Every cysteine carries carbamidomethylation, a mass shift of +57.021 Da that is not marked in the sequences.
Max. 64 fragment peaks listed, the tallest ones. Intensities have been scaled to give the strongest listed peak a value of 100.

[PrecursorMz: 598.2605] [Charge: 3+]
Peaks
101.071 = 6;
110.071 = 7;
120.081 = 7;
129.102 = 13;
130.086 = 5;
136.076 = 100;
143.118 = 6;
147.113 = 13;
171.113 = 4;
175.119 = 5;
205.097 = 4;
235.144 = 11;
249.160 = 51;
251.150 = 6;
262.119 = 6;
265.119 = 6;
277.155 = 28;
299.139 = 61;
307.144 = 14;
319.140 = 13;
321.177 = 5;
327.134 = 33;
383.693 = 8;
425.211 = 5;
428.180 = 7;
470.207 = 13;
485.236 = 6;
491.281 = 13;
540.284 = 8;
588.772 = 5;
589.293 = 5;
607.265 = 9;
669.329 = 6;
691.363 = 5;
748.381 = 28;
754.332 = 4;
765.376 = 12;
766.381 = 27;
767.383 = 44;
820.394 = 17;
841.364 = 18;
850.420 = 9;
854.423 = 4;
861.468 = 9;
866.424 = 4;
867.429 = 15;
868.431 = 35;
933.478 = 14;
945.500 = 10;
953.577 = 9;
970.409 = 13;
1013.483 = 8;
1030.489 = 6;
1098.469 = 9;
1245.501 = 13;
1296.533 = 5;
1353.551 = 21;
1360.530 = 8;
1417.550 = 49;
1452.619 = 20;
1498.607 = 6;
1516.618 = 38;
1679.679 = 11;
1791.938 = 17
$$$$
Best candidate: IYVGDM[+15.9949]QESFHYCK
P(correct): 99%
Mods: oxidation on M6 | Molecular formula: C79H113N19O25S2 | Theoretical neutral mass: 1791.7596 Da | Error: +0.0 ppm | Intensity explained: 49%
Peak labels: imm Q 101.07, imm H 110.07, imm F 120.08, y1-18 129.10, y1-17 130.09, imm Y 136.08, y1 147.11, a2 249.16, b2 277.16, y2 307.14, y3 470.21, y4 607.27, y5 754.33, y6 841.36, y7 970.41, y8 1098.47, y9 1245.50, y10-64 1296.53, y11-64 1353.55, y10 1360.53, y11 1417.55, y12-64 1452.62, y12-18 1498.61, y12 1516.62, y13 1679.68

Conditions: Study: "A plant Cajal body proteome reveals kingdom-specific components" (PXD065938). In terms of species, the sample is from Nicotiana benthamiana. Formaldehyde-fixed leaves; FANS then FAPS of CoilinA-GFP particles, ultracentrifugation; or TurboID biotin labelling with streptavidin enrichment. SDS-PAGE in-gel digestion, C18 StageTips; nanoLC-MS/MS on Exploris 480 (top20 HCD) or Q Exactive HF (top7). Sample conditions: material: leaf nuclear fractions and isolated Cajal bodies; extract: fluorescence-activated sorted nuclei and particles, crosslink reversed; method: label-free, Orbitrap Exploris 480, top20 HCD; pooled peak list. Proteolytic enzyme: trypsin. The peak lists were processed by MaxQuant, which moves fragments of known charge to their 1+ m/z.